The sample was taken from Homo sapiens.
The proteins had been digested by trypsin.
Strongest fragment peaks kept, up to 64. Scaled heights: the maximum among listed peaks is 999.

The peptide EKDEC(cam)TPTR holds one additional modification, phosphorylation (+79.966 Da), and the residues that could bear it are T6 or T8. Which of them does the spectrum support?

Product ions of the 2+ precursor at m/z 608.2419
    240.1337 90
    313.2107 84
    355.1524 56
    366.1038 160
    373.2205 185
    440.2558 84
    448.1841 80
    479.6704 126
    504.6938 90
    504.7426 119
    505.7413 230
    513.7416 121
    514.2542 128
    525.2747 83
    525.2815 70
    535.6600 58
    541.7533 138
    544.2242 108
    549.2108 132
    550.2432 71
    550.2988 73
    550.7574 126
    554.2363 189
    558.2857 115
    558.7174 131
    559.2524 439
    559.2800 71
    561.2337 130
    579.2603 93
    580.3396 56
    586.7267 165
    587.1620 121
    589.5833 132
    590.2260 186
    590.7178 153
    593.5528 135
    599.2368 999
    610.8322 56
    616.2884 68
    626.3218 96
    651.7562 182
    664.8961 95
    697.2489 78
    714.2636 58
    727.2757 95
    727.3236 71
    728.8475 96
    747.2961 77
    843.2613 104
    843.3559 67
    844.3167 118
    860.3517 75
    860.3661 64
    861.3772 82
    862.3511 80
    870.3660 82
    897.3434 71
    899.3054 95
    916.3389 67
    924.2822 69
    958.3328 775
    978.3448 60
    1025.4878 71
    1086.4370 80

Evidence: y3+ at 373.2205 and b6+ at 843.2613. Fits T6. Does not fit T8. The peptide is EKDEC(cam)T(ph)PTR; the site is T6.

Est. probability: 0.98
Peak identities: 373.2205 y3+ | 554.2363 y4+ | 714.2636 y5+ | 958.3328 y7+ | 479.6704 y7++ | 1086.4370 y8+ | 843.2613 b6+ | 616.2884 y5-H3PO4+ | 697.2489 y5-NH3+ | 860.3517 y7-H3PO4+ | 240.1337 b2-H2O+ | 559.2524 prec-H3PO4++ | 599.2368 prec-H2O++